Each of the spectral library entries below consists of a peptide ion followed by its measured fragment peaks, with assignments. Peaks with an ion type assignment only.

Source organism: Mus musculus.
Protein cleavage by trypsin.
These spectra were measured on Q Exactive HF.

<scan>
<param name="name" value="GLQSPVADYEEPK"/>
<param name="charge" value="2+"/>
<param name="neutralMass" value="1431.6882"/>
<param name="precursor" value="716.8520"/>
<masses>70.066 72.081 84.045 84.081 86.097 101.071 129.102 130.086 136.076 143.118 147.113 169.133 171.113 188.103 197.129 198.087 216.098 226.155 244.165 268.165 299.171 355.197 383.192 386.202 665.315 851.375</masses>
<heights>543 300 367 173 680 1000 235 68 157 657 166 142 297 55 87 126 214 68 423 63 173 144 131 73 84 71</heights>
<annotation>"imm P" "imm V" "imm E-18" "imm K-17" "imm L/I" "imm Q" "y1-18" "y1-17" "imm Y" "a2" "y1" "internal-PV-28" "b2" "internal-QS-28" "internal-PV" "internal-QS-18" "internal-QS" "y2-18" "y2" "internal-PVA" "b3" "y3-18" "internal-PVAD" "b4" "y5" "y7"</annotation>
</scan>
Chance of being right: 99%